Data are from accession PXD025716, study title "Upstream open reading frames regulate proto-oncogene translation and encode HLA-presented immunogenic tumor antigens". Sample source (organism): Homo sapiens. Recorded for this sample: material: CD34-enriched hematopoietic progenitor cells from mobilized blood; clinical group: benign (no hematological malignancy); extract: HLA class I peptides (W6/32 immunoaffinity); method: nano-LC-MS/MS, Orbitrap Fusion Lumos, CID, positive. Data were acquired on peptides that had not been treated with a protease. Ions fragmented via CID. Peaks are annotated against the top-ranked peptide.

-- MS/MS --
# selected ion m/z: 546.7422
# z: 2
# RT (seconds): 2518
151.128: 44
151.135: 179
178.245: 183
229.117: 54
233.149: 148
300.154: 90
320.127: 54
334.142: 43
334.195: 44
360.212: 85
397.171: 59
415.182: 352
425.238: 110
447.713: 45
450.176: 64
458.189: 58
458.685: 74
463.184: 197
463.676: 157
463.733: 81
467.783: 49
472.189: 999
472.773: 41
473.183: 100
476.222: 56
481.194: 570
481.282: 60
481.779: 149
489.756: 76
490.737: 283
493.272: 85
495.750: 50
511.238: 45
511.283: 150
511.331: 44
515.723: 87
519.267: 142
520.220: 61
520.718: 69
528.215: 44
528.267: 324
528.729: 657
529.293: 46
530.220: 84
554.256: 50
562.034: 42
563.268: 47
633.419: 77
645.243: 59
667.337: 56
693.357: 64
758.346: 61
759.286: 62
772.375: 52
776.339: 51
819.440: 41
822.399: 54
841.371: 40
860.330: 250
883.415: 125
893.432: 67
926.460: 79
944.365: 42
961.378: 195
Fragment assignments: {"y2": 233.149, "y3": 334.195, "b8-H2O 2+": 472.189, "b8 2+": 481.194, "b4": 530.220, "y5": 563.268, "b5": 645.243, "b6": 759.286, "y7": 841.371, "b7": 860.330, "b8-NH3": 944.365, "b8": 961.378}
Best candidate: NHFMDNTTL (0.99)
Elemental formula: C46H69N13O16S | Precursor mass error: -0.7 ppm | Bond coverage: 6 of 8 | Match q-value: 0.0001 | Protein match: Serine/threonine-protein kinase Nek9 (NEK9, Q8TD19) | Position in protein: 116-124 | Protein's organism: Homo sapiens